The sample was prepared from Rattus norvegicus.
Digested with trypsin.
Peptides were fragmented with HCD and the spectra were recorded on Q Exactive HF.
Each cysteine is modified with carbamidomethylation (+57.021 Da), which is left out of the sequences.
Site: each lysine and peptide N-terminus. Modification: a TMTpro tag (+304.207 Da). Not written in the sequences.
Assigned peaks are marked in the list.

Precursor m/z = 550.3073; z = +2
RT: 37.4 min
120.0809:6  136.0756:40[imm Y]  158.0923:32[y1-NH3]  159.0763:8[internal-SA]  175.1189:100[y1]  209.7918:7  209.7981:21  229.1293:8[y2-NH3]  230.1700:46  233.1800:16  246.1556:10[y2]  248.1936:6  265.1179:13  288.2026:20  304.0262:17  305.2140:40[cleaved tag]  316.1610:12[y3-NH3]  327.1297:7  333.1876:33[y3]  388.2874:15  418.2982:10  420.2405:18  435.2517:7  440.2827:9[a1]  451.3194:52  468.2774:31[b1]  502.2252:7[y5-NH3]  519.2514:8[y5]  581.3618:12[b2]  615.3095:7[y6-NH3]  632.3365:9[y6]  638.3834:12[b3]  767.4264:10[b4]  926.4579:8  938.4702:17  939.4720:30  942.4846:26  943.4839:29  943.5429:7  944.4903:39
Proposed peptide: YIGESAR
Assignment confidence: confident
Elemental formula: C42[13C]7H79N11[15N]2O15 | Error: +0.6 ppm | Explained intensity: 48% | Bond coverage: 6 of 6 | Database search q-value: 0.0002 | Protein: 26S proteasome regulatory subunit 10B (Psmc6, A6KDZ6) | Protein's organism: Rattus norvegicus | Neutral mass: 1098.600 Da